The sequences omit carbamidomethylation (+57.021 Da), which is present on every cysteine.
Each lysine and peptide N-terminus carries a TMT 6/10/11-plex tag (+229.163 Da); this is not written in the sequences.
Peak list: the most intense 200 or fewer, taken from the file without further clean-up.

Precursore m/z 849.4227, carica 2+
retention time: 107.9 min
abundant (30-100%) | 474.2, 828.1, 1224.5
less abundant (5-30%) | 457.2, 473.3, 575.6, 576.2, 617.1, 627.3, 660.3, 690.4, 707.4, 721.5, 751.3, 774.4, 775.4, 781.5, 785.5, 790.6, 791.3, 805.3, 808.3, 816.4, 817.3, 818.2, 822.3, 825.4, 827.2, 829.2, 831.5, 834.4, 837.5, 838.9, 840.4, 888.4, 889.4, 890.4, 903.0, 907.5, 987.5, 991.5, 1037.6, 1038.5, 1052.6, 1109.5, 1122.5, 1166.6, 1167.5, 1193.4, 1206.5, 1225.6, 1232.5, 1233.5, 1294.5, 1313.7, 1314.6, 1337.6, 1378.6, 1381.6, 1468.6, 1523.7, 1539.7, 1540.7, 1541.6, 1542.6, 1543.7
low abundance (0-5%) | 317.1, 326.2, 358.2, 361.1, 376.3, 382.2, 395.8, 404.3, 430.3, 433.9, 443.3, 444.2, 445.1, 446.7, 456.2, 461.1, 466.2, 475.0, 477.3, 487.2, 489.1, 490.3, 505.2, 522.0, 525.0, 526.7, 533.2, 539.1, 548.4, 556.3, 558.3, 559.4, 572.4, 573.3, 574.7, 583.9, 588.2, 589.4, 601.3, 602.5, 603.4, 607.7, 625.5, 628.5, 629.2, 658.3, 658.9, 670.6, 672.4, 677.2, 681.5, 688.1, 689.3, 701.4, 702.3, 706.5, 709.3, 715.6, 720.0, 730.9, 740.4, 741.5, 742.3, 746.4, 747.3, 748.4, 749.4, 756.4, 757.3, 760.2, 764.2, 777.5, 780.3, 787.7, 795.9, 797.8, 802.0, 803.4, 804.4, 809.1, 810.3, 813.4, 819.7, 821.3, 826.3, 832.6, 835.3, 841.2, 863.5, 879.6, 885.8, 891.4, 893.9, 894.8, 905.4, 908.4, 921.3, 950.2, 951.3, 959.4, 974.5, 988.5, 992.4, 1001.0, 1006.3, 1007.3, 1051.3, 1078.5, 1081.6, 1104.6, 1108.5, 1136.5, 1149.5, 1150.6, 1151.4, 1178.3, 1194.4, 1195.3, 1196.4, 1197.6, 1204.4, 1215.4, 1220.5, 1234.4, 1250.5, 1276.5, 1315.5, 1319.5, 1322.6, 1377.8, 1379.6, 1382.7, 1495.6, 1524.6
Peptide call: SSTAMTVMADLGER
P(correct): 99%
Chemical formula: C66[13C]4H121N18[15N]O25S2
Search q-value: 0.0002
Source protein: 1-acyl-sn-glycerol-3-phosphate acyltransferase beta (AGPAT2, O15120)
Organism: Homo sapiens
Observed mass: 1696.831 Da
Fragment matches: 317.1 b1 | 376.3 a2 | 404.3 b2 | 456.2 y4-H2O | 457.2 y4-NH3 | 474.2 y4 | 505.2 b3 | 548.4 a4 | 558.3 b4-H2O | 576.2 b4 | 660.3 y6 | 689.3 b5-H2O | 707.4 b5 | 791.3 y7 | 808.3 b6 | 840.4 parent-H2O(2+) | 889.4 b7-H2O | 890.4 y8 | 891.4 y8 13C | 907.5 b7 | 908.4 b7 13C | 991.5 y9 | 992.4 y9 13C | 1038.5 b8 | 1109.5 b9 | 1122.5 y10 | 1193.4 y11 | 1194.4 y11 13C | 1206.5 b10-H2O | 1224.5 b10 | 1225.6 b10 13C | 1276.5 y12-H2O | 1294.5 y12 | 1337.6 b11 | 1381.6 y13 | 1382.7 y13 13C | 1523.7 b13 | 1524.6 b13 13C

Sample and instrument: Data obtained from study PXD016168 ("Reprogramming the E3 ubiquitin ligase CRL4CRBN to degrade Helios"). The sample analysed here came from Homo sapiens. The study develops small-molecule molecular glues that reprogram the CRL4-CRBN E3 ligase to degrade the Treg transcription factor Helios. Global proteomics in Jurkat cells treated with DMSO (triplicate) or 1 µM of compound ALV1 or ALV2 for 4 hours assesses degradation selectivity, with all conditions multiplexed in one TMT 11-plex pool analysed as 24 fractions. Sample details: run type: fraction series; strain: Jurkat; material: cells; health: T-cell acute lymphoblastic leukemia cell line; time: 4 hours; tmt channels: vehicle (DMSO) x3, ALV1 1 µM, ALV2 1 µM; fraction: 4. Cleaved with trypsin. Mass spectrometer: Orbitrap Fusion Lumos. Fragmentation method: CID. Low-resolution MS/MS; allow 0.5 m/z on fragment masses.